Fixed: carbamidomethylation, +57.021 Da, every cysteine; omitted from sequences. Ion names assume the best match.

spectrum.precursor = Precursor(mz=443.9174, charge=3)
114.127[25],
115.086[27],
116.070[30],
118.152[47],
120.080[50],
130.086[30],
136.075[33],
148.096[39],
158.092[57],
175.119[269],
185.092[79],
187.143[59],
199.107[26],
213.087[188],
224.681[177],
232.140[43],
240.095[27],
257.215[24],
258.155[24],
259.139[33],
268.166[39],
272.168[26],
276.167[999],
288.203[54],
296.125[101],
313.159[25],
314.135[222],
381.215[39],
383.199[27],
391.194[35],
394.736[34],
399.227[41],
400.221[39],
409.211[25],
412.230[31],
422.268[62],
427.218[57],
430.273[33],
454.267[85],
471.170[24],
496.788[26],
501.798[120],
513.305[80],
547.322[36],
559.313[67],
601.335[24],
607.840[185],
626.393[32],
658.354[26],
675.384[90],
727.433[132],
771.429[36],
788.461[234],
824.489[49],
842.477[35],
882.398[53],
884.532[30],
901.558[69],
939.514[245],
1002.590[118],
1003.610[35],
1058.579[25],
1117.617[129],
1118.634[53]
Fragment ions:
- 175.119: y1 +R
- 276.167: y2 +T
- 391.194: y3 +D
- 547.322: y4 +K(me2)
- 675.384: y5 +Q
- 788.461: y6 +L
- 394.736: y6++
- 901.558: y7 +I
- 1002.590: y8 +T
- 501.798: y8++
- 1117.617: y9 +D
- 559.313: y9++
- 607.840: y10++ +P
- 116.070: b1 +(me2)-S
- 158.092: y1-NH3
- 258.155: y2-H2O
- 259.139: y2-NH3
- 658.354: y5-NH3
- 771.429: y6-NH3
- 884.532: y7-NH3
- 185.092: int. PD-CO
- 213.087: int. PD
- 296.125: int. PDT-H2O
- 314.135: int. PDT
- 400.221: int. QK(me2)D
- 427.218: int. PDTI
- 513.305: int. LQK(me2)D
Candidates:
  (me2)-SPDTILQK(me2)DTR, probability 0.90
Modified residues: dimethylation on the N-terminus and dimethylation on K8; Formula: C57H100N16O20; Theoretical neutral mass: 1328.7300 Da; Bond coverage: 10 of 10; Taxon: Mus musculus

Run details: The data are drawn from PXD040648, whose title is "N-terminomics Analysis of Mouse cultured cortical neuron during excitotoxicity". The material is from Mus musculus. The proteins had been digested by trypsin. Instrument: LTQ Orbitrap, HCD.